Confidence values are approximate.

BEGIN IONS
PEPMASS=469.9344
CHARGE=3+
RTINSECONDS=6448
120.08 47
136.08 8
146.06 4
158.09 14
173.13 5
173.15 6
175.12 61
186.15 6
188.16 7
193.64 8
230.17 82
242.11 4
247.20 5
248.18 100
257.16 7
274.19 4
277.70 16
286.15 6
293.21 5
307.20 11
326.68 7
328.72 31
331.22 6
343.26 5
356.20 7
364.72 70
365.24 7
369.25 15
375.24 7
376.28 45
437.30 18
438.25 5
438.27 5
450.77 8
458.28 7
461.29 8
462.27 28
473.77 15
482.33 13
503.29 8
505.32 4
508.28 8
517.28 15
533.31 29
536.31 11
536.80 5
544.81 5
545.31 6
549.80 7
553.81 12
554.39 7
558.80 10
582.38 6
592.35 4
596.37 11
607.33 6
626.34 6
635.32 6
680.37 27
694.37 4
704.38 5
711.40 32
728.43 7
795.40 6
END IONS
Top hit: [TMT6plex]-RLNDFASTVR
ID confidence: near certain, 99%
Modifications: a TMT 6/10/11-plex tag on the N-terminus; Formula: C58[13C]4H103N18[15N]O18; Monoisotopic mass: 1406.7833 Da; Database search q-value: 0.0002; From protein: Cytochrome c oxidase subunit 5A, mitochondrial (COX5A, P20674); Residues: 98-107
Marked peaks:
120.08	Imm-F
158.09	y1-NH3
175.12	y1
193.64	b1²⁺
230.17	tag ion
257.16	y2-NH3
274.19	y2
307.20	b3²⁺
356.20	b4-NH3²⁺
364.72	b4²⁺
375.24	y3
438.25	b5²⁺
462.27	y4
473.77	b6²⁺
482.33	b2-NH3
508.28	b7-H2O²⁺
517.28	b7²⁺
533.31	y5
558.80	b8-H2O²⁺
596.37	b3-NH3
680.37	y6
711.40	b4-NH3
728.43	b4
795.40	y7

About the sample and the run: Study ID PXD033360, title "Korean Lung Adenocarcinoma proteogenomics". The analysed material came from Homo sapiens. Sample details: material: lung tissue; clinical group: never-smoker lung adenocarcinoma without EGFR or ALK alteration; extract: tryptic peptides, high-pH reversed-phase fraction, global proteome; fraction: 1. enzyme=trypsin. Fragmentation: HCD; instrument: Q Exactive.